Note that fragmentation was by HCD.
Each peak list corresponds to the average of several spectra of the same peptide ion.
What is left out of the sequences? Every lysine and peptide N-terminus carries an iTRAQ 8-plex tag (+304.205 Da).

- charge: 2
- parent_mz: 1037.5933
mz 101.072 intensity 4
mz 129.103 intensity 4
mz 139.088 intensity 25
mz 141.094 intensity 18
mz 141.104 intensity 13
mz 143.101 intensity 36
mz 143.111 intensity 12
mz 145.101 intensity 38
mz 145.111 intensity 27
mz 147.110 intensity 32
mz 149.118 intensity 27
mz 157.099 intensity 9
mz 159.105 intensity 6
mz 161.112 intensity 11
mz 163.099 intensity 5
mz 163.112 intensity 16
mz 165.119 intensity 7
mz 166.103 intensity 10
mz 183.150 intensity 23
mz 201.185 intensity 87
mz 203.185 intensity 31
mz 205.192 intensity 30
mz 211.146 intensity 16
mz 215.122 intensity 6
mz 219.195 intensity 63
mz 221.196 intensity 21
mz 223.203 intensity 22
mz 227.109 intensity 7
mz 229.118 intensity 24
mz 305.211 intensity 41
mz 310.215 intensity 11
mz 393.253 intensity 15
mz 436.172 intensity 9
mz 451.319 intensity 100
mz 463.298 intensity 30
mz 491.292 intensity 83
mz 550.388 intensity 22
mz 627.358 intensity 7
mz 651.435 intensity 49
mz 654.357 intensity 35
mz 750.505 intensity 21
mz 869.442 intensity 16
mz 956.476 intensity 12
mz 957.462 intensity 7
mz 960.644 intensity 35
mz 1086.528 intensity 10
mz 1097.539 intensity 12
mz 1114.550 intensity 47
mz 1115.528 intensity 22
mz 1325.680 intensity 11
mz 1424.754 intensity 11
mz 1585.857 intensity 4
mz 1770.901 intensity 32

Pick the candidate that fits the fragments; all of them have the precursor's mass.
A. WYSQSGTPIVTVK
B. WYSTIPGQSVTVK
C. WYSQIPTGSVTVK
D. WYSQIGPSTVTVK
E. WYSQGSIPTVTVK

Candidate A, WYSQSGTPIVTVK.

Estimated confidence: confident, 99%
Interpreted peaks: immonium Q at 101.072 | intact tag at 305.211 | int(PIV) at 310.215 | y1 at 451.319 | a1 at 463.298 | b1 at 491.292 | y2 at 550.388 | y3 at 651.435 | b2 at 654.357 | y4 at 750.505 | b4 at 869.442 | b5 at 956.476 | y6 at 960.644 | b7 at 1114.550